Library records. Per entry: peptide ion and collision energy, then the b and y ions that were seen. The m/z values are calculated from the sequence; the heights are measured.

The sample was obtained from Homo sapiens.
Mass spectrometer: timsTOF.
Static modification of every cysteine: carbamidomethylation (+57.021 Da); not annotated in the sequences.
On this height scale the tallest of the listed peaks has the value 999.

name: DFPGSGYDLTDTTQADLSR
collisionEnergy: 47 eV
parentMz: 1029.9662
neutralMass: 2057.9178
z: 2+
ms2:
  262.1510: 835  # y2
  561.2303: 507  # b6
  689.3577: 581  # y6
  790.4053: 999  # y7
  891.4531: 656  # y8
  1006.4800: 895  # y9
  1107.5277: 731  # y10

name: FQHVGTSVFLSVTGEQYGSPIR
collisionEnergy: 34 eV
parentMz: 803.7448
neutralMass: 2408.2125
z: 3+
ms2:
  385.2558: 620  # y3
  410.7192: 547  # y7++
  413.1932: 294  # b3
  472.2878: 268  # y4
  475.2405: 400  # y8++
  502.2534: 389  # b9++
  503.7513: 221  # y9++
  512.2616: 347  # b4
  529.3093: 910  # y5
  554.2751: 484  # y10++
  558.7955: 852  # b10++
  569.2831: 284  # b5
  602.3115: 999  # b11++
  603.8093: 558  # y11++
  647.3253: 421  # y12++
  692.3726: 668  # y6
  702.3695: 389  # b13++
  730.8802: 331  # b14++
  757.3628: 247  # b7
  795.4016: 568  # b15++
  820.4312: 258  # y7
  856.4312: 342  # b8
  859.4308: 484  # b16++
  940.9625: 163  # b17++
  949.4738: 562  # y8
  949.4863: 352  # y18++
  969.4733: 163  # b18++
  1003.4996: 594  # b9
  1006.4952: 531  # y9
  1012.9893: 531  # b19++
  1107.5430: 515  # y10
  1116.5836: 379  # b10
  1203.6157: 305  # b11
  1206.6113: 142  # y11
  1293.6433: 373  # y12
  1302.6841: 231  # b12
  1406.7274: 242  # y13
  1460.7533: 63  # b14

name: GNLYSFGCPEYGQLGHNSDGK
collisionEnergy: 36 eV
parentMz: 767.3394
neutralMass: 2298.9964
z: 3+
ms2:
  285.1557: 395  # b3
  406.1932: 286  # y4
  448.2191: 246  # b4
  535.2511: 536  # b5
  588.2756: 367  # y11++
  657.2951: 230  # y6
  682.3195: 302  # b6
  701.3233: 644  # y13++
  714.3165: 36  # y7
  739.3409: 439  # b7
  781.3386: 318  # y14++
  809.8494: 310  # y15++
  827.4006: 387  # y8
  883.3835: 999  # y16++
  926.8996: 342  # y17++
  1008.4313: 242  # y18++
  1012.4807: 165  # y10
  1064.9733: 447  # y19++
  1175.5439: 101  # y11
  1401.6393: 81  # y13
  1473.6104: 141  # b13

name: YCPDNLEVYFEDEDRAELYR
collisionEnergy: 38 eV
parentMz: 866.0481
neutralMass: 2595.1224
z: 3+
ms2:
  324.1013: 572  # b2
  338.1823: 330  # y2
  650.2239: 247  # b5
  721.8309: 422  # y11++
  763.3079: 376  # b6
  803.3626: 412  # y12++
  852.8969: 309  # y13++
  917.4182: 463  # y14++
  973.9601: 340  # y15++
  1030.9816: 417  # y16++
  1137.0215: 999  # y18++
  1217.0369: 350  # y19++

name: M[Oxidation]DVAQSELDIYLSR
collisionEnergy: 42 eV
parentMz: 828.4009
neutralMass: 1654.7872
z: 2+
ms2:
  262.1510: 647  # y2
  362.1380: 999  # b3
  433.1751: 607  # b4
  538.2984: 344  # y4
  561.2337: 376  # b5
  648.2657: 631  # b6
  651.3824: 376  # y5
  766.4094: 344  # y6
  777.3083: 567  # b7
  879.4935: 192  # y7
  890.3924: 288  # b8
  1005.4194: 144  # b9
  1008.5360: 264  # y8
  1095.5681: 775  # y9
  1223.6266: 551  # y10
  1393.7322: 344  # y12

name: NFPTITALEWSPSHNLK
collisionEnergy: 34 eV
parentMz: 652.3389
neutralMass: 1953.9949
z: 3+
ms2:
  262.1186: 760  # b2
  359.1714: 914  # b3
  374.2398: 549  # y3
  511.2987: 872  # y4
  573.3031: 802  # b5
  691.8568: 872  # y12++
  695.3835: 999  # y6
  782.4155: 605  # y7
  968.4948: 577  # y8
  1210.6215: 281  # y10
  1382.7063: 619  # y12

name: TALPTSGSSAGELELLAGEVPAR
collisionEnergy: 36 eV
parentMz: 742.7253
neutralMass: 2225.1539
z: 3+
ms2:
  286.1761: 218  # b3
  343.2088: 464  # y3
  442.2773: 279  # y4
  571.3086: 344  # b6
  571.3198: 453  # y5
  584.3402: 295  # y11++
  628.3301: 328  # b7
  628.3413: 399  # y6
  699.3784: 999  # y7
  812.4625: 262  # y8
  828.4336: 197  # y17++
  873.4312: 213  # b10
  922.4734: 535  # y19++
  925.5466: 158  # y9
  930.4527: 300  # b11
  970.9998: 448  # y20++
  1054.5891: 289  # y10
  1059.4952: 131  # b12
  1172.5793: 328  # b13
  1301.6219: 153  # b14